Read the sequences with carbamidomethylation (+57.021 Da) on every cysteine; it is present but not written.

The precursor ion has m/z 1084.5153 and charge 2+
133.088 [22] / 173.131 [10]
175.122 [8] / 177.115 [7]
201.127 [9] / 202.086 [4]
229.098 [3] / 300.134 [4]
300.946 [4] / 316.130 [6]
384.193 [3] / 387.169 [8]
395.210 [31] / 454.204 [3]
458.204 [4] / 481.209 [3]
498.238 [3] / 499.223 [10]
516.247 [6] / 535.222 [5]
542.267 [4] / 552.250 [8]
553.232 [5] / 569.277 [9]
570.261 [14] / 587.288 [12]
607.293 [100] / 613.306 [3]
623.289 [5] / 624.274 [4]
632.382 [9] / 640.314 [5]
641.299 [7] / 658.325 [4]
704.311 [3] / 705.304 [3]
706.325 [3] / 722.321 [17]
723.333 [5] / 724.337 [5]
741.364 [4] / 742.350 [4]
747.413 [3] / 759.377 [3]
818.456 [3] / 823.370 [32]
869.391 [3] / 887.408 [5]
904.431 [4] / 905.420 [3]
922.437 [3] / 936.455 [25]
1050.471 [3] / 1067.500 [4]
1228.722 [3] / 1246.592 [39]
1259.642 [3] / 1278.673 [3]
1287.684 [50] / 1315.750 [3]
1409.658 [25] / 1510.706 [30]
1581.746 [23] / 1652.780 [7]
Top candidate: SLSNNAATYYFITDPDGYR
Confidence: very strong
Calculated mass: 2166.9858 Da
Error: +13.9 ppm
Explained intensity: 73%
Backbone bonds with an ion: 13 of 18
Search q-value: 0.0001
Residues whose order the peaks leave open: S1-L2, S3-N5, P15-D16, G17-Y18
Fragment annotation:
173.131	a2
175.122	y1
201.127	b2
202.086	internal-SN
229.098	internal-NN
300.134	internal-NNA
316.130	internal-SNN
384.193	b4-H2O
387.169	internal-SNNA
395.210	y3
498.238	b5-H2O
499.223	b5-NH3
516.247	b5
542.267	y9++
569.277	b6-H2O
570.261	b6-NH3
587.288	b6
607.293	y5
640.314	b7-H2O
641.299	b7-NH3
658.325	b7
704.311	y6-H2O
722.321	y6
741.364	b8-H2O
742.350	b8-NH3
759.377	b8
823.370	y7
904.431	b9-H2O
905.420	b9-NH3
922.437	b9
936.455	y8
1067.500	b10-H2O
1246.592	y10
1409.658	y11
1510.706	y12
1581.746	y13
1652.780	y14

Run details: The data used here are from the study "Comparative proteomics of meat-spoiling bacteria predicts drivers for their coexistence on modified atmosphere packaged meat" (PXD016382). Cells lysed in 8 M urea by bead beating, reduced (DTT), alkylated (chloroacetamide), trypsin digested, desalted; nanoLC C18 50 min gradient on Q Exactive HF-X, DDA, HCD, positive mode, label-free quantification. Conditions of this sample: material: bacterial cells; medium: meat simulation medium; time: exponential growth phase. The proteins underwent trypsin digestion. The spectra come from Q Exactive HF-X, and fragmentation was by HCD.